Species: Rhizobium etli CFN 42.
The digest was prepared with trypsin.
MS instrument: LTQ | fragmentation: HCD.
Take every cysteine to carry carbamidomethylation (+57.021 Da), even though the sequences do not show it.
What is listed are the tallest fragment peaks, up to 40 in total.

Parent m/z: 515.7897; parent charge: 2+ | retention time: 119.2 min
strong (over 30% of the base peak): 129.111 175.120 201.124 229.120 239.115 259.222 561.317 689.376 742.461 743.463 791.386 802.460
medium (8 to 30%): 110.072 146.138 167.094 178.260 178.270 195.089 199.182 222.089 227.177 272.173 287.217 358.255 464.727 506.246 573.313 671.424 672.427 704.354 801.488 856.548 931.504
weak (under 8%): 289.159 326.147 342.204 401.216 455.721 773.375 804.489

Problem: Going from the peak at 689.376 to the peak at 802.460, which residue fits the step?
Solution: The gap is 113.084, which matches leucine or isoleucine (L/I), residue mass 113.084.

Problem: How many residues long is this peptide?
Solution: Residues: 8.

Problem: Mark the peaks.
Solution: 175.12 = y1, 561.32 = y4, 689.38 = y5, 802.46 = y6, 931.50 = y7, 229.12 = b2, 342.20 = b3, 201.12 = a2

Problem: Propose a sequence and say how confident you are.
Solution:
  VELQSLWR (almost certain, 99%)

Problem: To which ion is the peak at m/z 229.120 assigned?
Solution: The m/z 229.120 peak is b2, meaning the first 2 residues (VE), charge 1+.

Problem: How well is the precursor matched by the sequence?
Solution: Expected m/z 515.7876; deviation +4.0 ppm.

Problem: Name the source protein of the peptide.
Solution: Hypothetical conserved protein (RHE_PE00412, Q2JZU9), residues 264 to 271.